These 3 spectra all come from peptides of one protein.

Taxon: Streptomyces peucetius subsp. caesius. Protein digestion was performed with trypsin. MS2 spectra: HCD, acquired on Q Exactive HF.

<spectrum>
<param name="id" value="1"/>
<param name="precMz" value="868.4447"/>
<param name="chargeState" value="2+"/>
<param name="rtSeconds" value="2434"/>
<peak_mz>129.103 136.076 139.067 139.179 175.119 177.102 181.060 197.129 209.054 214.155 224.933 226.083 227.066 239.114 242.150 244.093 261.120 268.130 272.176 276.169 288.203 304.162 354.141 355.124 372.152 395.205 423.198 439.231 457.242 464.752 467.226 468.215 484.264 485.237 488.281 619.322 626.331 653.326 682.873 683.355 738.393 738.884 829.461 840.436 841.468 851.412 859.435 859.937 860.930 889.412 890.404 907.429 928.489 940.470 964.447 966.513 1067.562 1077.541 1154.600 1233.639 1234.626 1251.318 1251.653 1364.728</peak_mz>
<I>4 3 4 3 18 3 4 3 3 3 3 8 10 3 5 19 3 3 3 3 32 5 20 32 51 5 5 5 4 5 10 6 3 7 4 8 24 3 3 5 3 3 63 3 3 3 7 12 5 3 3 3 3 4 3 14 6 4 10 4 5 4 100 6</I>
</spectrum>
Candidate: QDQLPSTHPIMAEIR (99%)
Marked peaks:
mz,ion
175.119,y1
214.155,internal-QL-CO
226.083,b2-H2O
227.066,b2-NH3
239.114,internal-TH
242.150,internal-QL
244.093,b2
288.203,y2
354.141,b3-H2O
355.124,b3-NH3
372.152,b3
423.198,internal-PSTH
457.242,a4
467.226,b4-H2O
485.237,b4
488.281,y4
619.322,y5
626.331,y11(2+)
682.873,y12(2+)
738.393,y13-NH3(2+)
829.461,y7
859.435,parent-H2O(2+)
859.937,parent-NH3(2+)
889.412,b8-H2O
890.404,b8-NH3
907.429,b8
966.513,y8
1067.562,y9
1154.600,y10
1233.639,y11-H2O
1234.626,y11-NH3
1251.653,y11
1364.728,y12

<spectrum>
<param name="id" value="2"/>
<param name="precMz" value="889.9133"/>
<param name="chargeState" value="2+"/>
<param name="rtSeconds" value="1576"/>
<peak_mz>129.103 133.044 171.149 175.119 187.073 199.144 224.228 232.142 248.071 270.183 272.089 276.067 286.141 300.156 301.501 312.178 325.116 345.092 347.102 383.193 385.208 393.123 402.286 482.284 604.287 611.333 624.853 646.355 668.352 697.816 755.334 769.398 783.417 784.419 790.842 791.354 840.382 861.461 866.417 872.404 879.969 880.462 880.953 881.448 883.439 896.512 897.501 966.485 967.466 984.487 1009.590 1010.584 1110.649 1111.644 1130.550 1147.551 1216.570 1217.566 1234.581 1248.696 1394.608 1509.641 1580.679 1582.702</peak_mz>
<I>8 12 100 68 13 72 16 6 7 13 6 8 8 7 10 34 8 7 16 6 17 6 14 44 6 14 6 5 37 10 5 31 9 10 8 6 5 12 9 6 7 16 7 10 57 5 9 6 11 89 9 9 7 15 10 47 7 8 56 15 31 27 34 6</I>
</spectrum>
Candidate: VVADC(+57.02)SYTNTGEGLHR (99%)
Marked peaks:
mz,ion
133.044,imm. C(cam)
171.149,a2
175.119,y1
199.144,b2
248.071,internal-C(+57.02)S
270.183,b3
276.067,internal-DC(+57.02)
286.141,internal-VAD
312.178,y2
347.102,internal-ADC(+57.02)
385.208,b4
482.284,y4
611.333,y5
668.352,y6
697.816,y12(2+)
769.398,y7
790.842,y14(2+)
840.382,y15(2+)
866.417,y8-NH3
883.439,y8
966.485,y9-H2O
967.466,y9-NH3
984.487,y9
1147.551,y10
1216.570,y11-H2O
1217.566,y11-NH3
1234.581,y11
1394.608,y12
1509.641,y13
1580.679,y14
Apparently also in the isolation window: GEITQHTLLHEDVKR [z=2] - b2 187.073, b3 300.156, y3 402.286, y5 646.355, y6 783.417

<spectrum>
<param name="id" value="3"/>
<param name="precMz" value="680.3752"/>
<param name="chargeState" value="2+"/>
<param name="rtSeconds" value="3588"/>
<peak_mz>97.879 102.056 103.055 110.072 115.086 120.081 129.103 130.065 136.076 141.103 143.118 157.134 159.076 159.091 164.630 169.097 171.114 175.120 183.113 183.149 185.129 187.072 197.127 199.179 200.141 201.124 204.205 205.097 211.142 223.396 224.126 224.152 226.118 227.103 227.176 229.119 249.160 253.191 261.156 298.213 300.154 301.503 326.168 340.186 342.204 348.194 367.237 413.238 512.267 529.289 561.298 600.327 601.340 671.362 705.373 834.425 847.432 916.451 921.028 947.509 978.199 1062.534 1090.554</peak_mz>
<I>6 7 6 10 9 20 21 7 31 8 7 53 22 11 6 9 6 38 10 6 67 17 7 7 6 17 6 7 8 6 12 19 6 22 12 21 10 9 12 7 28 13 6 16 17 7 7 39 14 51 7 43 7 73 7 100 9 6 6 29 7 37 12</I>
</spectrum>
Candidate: LALDLYAAPAWR (99%)
Marked peaks:
mz,ion
136.076,imm. Y
141.103,internal-AP-CO
157.134,a2
159.091,imm. W
169.097,internal-AP
175.120,y1
185.129,b2
201.124,internal-LD-CO
229.119,internal-LD
298.213,b3
300.154,internal-ALD
342.204,internal-LDL
348.194,internal-LYA
413.238,b4
512.267,y4-NH3
529.289,y4
600.327,y5
671.362,y6
834.425,y7
947.509,y8
1062.534,y9

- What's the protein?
  Aminopeptidase N (pepN, A0ABY6I568).

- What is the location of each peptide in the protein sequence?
  VVADCSYTNTGEGLHR (99-114), QDQLPSTHPIMAEIR (358-372), LALDLYAAPAWR (617-628).

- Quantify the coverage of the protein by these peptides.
  covered=43; length=856 residues; coverage=5%